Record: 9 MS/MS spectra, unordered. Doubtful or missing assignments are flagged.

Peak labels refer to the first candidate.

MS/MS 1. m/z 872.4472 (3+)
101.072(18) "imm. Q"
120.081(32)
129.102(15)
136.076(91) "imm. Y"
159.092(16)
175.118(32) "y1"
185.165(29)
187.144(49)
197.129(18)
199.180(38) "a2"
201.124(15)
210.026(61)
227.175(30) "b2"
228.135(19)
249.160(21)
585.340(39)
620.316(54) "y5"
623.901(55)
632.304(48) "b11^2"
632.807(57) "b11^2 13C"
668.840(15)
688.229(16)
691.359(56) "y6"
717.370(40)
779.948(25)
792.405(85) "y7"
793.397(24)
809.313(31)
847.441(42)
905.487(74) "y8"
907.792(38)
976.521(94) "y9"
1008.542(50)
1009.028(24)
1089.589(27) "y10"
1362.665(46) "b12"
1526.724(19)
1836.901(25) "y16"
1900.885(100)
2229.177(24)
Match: ILQSAQHNQQDVYIALTAAC(+57.02)TLR via the M+1 peak - 20% or ILQSAQHN(+0.98)QQDVYIALTAAC(+57.02)TLR - 15% or ILQSAQ(+0.98)HNQQDVYIALTAAC(+57.02)TLR - 10% or ILQ(+0.98)SAQHNQQDVYIALTAAC(+57.02)TLR - 10%

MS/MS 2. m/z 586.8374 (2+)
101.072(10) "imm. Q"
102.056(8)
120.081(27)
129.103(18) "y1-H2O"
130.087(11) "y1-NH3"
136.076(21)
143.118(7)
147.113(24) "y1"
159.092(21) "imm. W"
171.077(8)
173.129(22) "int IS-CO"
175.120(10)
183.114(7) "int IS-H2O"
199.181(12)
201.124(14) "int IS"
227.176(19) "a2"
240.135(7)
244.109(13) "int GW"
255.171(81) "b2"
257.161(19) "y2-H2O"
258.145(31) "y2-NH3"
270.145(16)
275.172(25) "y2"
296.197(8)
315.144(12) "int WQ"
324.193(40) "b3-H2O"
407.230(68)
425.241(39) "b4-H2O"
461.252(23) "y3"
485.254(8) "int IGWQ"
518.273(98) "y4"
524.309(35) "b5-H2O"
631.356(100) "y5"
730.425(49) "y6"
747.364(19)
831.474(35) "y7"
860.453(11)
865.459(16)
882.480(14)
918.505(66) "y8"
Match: (+27.99)-IISTVIGWQK - 90%
Mods: formylation on the N-terminus
Molecular formula: C55H89N13O15
Residues the ladder does not order: I1-I2

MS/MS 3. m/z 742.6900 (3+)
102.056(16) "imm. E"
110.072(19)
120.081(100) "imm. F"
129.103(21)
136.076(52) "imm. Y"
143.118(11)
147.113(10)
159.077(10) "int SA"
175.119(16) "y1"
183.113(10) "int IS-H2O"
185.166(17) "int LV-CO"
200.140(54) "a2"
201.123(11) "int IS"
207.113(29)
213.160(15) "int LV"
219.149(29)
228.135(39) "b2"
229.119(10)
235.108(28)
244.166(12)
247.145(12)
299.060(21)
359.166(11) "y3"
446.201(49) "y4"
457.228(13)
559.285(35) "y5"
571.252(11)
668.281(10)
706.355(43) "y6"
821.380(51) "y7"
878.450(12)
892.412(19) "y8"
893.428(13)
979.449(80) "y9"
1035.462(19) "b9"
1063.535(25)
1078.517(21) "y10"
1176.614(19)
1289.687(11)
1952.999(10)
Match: NILGYTDEELVSADFISD(-18.01)SR - 65% or NILGYTDEELVSADFISDS(-18.01)R - 20%
Localization is not certain.

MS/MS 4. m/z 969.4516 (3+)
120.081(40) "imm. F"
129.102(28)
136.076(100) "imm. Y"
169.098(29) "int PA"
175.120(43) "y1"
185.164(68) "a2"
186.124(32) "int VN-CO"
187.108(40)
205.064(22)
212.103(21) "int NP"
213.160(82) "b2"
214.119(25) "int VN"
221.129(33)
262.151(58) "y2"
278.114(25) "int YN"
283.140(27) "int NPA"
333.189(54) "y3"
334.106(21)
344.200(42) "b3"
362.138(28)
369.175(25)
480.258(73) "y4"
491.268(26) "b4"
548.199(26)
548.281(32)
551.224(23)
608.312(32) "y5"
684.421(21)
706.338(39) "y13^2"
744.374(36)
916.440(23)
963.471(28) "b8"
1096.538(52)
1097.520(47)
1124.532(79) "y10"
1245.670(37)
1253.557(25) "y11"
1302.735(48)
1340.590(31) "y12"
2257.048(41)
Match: VLMFVC(+57.02)VNPASYNASESNSS(+27.99)LQFASR - 30% or VLMFVC(+57.02)VNPASYNASESNS(+27.99)SLQFASR - 30% or VLMFVC(+57.02)VNPASYNASES(+27.99)NSSLQFASR - 25%
Localization is not certain.

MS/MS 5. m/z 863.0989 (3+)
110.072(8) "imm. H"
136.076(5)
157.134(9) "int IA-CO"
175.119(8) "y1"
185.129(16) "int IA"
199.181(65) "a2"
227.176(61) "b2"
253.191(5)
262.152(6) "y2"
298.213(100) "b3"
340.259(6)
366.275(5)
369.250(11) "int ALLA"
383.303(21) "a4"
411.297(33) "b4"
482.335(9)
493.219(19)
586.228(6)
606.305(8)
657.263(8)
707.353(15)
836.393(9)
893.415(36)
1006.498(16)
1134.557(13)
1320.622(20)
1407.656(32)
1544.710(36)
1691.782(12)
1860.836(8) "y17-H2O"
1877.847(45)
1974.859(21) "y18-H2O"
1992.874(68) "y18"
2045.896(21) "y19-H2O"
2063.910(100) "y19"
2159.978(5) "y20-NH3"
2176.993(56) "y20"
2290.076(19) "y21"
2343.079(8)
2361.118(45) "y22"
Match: LIALLANGEFHS(+27.99)GEQLGETLGM(+15.99)SR - 20% or LIALLANGEFHSGEQLGET(+27.99)LGM(+15.99)SR - 15%
Localization is not certain.

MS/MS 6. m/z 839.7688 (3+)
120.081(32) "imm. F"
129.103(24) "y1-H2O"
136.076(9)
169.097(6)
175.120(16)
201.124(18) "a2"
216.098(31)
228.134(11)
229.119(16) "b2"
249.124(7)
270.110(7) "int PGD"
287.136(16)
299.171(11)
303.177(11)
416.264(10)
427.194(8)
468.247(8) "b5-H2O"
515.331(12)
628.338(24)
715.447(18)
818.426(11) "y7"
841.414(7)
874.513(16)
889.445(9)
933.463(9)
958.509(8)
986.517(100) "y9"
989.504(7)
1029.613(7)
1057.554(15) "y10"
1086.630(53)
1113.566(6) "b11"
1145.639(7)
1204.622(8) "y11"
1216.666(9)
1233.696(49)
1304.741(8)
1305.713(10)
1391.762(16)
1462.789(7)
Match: VETGVMKPGDVVTFAPANVT(+27.99)TEVK - 20% or VETGVMKPGDVVTFAPANVTT(+27.99)EVK - 20%
Localization is not certain.

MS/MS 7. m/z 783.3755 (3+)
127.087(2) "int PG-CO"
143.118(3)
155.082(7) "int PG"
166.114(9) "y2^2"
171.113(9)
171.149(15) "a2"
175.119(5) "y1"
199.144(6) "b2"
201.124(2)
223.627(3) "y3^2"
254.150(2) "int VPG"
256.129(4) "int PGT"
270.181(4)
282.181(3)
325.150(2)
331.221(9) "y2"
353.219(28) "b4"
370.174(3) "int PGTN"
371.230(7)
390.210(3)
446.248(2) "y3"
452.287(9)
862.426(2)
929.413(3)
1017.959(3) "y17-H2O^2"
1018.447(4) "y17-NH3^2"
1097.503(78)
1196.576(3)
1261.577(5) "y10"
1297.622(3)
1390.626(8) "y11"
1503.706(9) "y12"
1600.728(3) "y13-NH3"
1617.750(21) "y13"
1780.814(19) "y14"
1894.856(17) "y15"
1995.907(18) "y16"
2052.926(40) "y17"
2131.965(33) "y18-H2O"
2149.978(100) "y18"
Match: VVPGTNYNLEIQC(+57.02)GM(+15.99)ID(-18.01)DRR - 80%

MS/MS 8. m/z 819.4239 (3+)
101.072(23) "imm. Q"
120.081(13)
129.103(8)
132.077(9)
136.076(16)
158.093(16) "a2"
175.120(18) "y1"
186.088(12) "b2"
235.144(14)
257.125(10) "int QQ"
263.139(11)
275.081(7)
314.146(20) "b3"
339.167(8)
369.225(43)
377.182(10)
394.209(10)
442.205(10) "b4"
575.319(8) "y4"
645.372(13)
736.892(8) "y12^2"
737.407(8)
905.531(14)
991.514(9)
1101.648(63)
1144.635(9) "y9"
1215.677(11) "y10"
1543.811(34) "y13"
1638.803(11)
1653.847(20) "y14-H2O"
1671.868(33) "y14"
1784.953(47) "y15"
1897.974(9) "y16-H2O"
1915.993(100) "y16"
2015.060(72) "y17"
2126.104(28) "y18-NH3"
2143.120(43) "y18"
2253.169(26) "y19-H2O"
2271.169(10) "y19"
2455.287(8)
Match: NAQQVMLQAQEATQQLVE(+14.02)KER - 35% or NAQQVMLQAQEATQQLVEKE(+14.02)R - 35% or NAQQVMLQAQEATQQLVEK(+14.02)ER - 20%
Localization is not certain.

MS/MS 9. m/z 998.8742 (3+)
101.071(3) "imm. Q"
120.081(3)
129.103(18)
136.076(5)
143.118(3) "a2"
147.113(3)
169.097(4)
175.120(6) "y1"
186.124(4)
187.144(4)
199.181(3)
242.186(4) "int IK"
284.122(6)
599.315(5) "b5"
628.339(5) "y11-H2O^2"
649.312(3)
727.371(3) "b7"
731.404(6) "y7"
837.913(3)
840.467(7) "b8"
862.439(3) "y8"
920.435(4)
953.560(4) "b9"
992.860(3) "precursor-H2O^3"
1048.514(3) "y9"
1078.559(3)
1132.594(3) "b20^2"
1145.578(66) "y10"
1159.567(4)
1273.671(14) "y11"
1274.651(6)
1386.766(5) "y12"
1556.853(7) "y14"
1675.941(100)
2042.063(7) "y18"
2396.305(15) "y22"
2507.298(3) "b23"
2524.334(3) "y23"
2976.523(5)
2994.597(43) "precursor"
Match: GIDK(+57.02)QGALLLEQDGIIKPWMGGEISLR - 40% or (+57.02)-GIDKQGALLLEQDGIIKPWMGGEISLR - 30%
Localization is not certain.

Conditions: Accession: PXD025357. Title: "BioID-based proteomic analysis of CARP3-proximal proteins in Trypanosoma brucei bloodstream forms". The sample was taken from Trypanosoma brucei. The proteins had been digested by trypsin. Acquired on Q Exactive. The software merged each recognised isotope cluster into one peak at charge 1.